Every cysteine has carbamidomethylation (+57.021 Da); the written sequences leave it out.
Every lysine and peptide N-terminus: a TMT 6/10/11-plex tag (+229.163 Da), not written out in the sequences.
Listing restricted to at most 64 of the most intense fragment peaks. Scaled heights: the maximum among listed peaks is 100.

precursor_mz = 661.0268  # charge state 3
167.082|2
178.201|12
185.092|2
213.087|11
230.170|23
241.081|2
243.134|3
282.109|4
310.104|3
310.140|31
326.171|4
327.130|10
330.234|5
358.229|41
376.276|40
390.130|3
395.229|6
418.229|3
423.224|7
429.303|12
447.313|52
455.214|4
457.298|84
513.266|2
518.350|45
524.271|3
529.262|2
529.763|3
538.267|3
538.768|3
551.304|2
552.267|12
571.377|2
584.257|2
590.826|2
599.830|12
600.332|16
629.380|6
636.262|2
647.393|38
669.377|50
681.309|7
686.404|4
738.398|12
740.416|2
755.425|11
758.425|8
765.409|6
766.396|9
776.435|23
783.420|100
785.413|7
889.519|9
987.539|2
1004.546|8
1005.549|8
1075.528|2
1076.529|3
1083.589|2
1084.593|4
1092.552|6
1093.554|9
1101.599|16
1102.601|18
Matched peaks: {"376.276": "y1 +K", "447.313": "y2 +A", "518.350": "y3 +A", "647.393": "y4 +E", "776.435": "y5 +E", "889.519": "y6 +L", "1004.546": "y7 +D", "1101.599": "y8 +P", "551.304": "y8²⁺", "599.830": "y9²⁺ +P", "358.229": "b1 +Q", "457.298": "b2 +V", "669.377": "b4 +PD", "783.420": "b5 +N", "1092.552": "b8 +PPD", "629.380": "y4-H2O", "758.425": "y5-H2O", "1083.589": "y8-H2O", "590.826": "y9-H2O²⁺", "765.409": "b5-H2O", "766.396": "b5-NH3", "1075.528": "b8-NH3", "330.234": "a1", "429.303": "a2", "755.425": "a5", "185.092": "PD-CO internal", "213.087": "PD internal", "243.134": "LE internal", "310.140": "PPD internal", "326.171": "PDL internal", "327.130": "PDN internal", "423.224": "PPDL internal", "455.214": "PDLE internal", "552.267": "PPDLE internal", "584.257": "PDLEE internal", "636.262": "PDNPPD internal", "681.309": "PPDLEE internal", "230.170": "intact tag", "600.332": "y9²⁺ 13C", "1005.549": "y7 13C", "1076.529": "b8-NH3 13C", "1102.601": "y8 13C"}
Best candidate: QVPDNPPDLEEAAK
ID confidence: 0.99
Modifications: only the fixed ones; Chemical formula: C81[13C]8H143N19[15N]2O29; Precursor mass error: +0.8 ppm; Share of listed intensity explained: 89%; Cleavages seen: 12 of 13; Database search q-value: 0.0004; Order not fixed by the main ion series: P3-D4

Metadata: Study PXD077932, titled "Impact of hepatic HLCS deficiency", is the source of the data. Sample species: Mus musculus. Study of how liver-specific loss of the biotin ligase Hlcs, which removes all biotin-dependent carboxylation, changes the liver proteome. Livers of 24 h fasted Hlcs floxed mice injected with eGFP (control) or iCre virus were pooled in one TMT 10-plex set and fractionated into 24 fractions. Sample details: run type: fraction series; material: liver; genotype: Hlcs floxed; time: 24 h fasted; tmt mix: eGFP-injected control and iCre-injected Hlcs liver knockout; fraction: 21. The proteins had been digested by trypsin. Tandem mass spectra were obtained on Orbitrap Fusion Lumos by means of HCD fragmentation.